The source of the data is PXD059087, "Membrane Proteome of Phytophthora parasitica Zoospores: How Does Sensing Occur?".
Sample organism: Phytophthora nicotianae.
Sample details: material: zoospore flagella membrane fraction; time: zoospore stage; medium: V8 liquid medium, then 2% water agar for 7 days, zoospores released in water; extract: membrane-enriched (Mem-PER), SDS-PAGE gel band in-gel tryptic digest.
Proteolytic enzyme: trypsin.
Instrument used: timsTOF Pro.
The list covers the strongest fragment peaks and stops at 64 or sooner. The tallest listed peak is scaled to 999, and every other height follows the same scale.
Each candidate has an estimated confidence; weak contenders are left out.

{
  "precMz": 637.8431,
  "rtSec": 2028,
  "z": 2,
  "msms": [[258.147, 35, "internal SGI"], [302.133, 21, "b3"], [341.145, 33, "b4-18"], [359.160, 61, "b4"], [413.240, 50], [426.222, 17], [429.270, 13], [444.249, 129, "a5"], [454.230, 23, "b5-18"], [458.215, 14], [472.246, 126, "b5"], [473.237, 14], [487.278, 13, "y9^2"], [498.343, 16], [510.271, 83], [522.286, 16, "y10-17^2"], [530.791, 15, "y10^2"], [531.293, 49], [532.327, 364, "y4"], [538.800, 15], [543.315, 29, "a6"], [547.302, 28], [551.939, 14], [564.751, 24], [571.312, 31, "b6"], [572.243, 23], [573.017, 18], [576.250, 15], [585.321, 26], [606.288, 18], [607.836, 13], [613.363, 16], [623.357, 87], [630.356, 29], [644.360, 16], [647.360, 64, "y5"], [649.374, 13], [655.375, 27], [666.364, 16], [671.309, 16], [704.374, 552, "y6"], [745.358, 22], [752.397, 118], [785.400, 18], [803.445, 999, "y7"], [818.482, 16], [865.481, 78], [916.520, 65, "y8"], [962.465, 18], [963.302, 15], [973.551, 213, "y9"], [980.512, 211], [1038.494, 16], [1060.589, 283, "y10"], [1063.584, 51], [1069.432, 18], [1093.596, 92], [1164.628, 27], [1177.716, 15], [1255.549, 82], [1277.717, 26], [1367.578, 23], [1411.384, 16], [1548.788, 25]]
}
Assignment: DVSGIVGDPIFR
P(correct): 99%
Molecular formula: C57H91N15O18; Calculated mass: 1273.6667 Da; Precursor mass error: +3.9 ppm; Backbone bonds with an ion: 7 of 11; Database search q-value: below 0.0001; Precursor neutral mass: 1273.672 Da; Stretches of unproven order: D1-V2, P9-R12